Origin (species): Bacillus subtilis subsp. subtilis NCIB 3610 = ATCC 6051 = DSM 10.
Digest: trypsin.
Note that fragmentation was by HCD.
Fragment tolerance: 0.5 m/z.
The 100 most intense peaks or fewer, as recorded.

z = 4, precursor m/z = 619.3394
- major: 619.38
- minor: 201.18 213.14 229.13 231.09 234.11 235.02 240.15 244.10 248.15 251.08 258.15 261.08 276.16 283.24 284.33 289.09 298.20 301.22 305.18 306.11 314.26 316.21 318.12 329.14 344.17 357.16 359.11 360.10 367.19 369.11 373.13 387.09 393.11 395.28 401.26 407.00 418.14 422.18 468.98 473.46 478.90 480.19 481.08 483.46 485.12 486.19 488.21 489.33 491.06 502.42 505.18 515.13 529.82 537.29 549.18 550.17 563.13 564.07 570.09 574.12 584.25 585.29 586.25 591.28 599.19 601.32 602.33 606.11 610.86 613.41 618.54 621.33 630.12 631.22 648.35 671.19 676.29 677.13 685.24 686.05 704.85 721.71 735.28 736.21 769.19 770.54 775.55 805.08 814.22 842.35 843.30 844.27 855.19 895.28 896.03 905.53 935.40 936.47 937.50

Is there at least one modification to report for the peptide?
No, none.

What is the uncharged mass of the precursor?
Taking the proton mass 1.00728 off the m/z and then multiplying by 4 gives 2473.328 Da.

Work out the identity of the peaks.
234.11,y2 +SK
305.18,y3 +A
418.14,y4 +I
549.18,y5 +M
648.35,y6 +V
735.28,y7 +S
935.40,y9 +SL
387.09,b3 +EKE
515.13,b4 +Q
843.30,b8
422.18,b8^2+
770.54,b14^2+
814.22,b15^2+ +S
369.11,b3-H2O
359.11,a3
550.17,y5 13C
736.21,y7 13C
844.27,b8 13C

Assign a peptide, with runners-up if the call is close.
EKEQAVSALREQVASLSVMIASK (0.99)

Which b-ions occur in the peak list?
b3, b4, b8, b14 and b15.

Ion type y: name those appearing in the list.
y2, y3, y4, y5, y6, y7 and y9.

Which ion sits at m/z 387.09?
The peak at m/z 387.09 is the ion b3, which here means the first 3 residues (EKE), charge 1+.

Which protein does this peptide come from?
ATP synthase subunit b (atpF, P37814), residues 122 to 144.